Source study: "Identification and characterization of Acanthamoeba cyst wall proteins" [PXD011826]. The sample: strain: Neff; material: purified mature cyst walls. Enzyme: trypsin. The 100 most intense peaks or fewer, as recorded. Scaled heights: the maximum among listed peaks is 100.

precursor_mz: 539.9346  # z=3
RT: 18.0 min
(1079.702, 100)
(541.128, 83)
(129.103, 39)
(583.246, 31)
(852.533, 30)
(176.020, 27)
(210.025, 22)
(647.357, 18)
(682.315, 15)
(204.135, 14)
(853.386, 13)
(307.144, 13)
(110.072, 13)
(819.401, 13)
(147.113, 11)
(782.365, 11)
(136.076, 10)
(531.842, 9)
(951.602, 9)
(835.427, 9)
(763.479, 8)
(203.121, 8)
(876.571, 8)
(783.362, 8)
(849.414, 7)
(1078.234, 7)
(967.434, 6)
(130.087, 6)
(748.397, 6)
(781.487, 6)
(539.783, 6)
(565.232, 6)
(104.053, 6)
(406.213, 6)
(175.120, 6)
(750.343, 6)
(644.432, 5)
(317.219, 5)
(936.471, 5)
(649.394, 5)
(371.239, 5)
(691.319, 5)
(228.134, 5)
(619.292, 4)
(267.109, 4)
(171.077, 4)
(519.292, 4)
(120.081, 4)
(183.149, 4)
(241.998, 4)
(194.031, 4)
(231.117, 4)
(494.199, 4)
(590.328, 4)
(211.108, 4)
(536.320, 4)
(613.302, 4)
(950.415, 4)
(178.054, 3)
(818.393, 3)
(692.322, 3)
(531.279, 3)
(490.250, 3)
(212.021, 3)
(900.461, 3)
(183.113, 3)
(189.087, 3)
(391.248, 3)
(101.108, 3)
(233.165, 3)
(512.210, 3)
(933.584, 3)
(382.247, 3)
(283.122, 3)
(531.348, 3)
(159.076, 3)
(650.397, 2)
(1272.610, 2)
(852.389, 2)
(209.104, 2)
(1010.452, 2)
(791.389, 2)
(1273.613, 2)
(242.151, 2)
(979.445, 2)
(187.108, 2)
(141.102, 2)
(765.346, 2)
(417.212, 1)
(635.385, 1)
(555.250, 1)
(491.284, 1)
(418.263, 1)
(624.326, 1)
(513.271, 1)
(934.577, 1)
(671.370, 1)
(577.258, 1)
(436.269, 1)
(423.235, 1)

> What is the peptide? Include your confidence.
HESGTAVTSTGALVC(cam)K
ID confidence: confident
Alternative assignments: none

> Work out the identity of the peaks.
101.108 imm. K | 110.072 imm. H | 129.103 y1-H2O | 130.087 y1-NH3 | 147.113 y1 | 242.151 internal GAL | 267.109 b2 | 283.122 b6-H2O^2 | 307.144 y2 | 406.213 y3 | 494.199 b5-H2O | 512.210 b5 | 519.292 y4 | 555.250 a6 | 565.232 b6-H2O | 583.246 b6 | 590.328 y5 | 624.326 y13-NH3^2 | 647.357 y6 | 682.315 b7 | 748.397 y7 | 765.346 b8-H2O | 818.393 y8-NH3 | 835.427 y8 | 852.389 b9-H2O | 936.471 y9 | 1010.452 b11-H2O
Probably co-isolated: KVAHTLLLGK (2+, m/z 540.35): 204.135 y2 | 317.219 y3 | 436.269 b4 | 644.432 y6 | 650.397 b6 | 763.479 b7 | 781.487 y7 | 852.533 y8 | 876.571 b8 | 933.584 b9 | 951.602 y9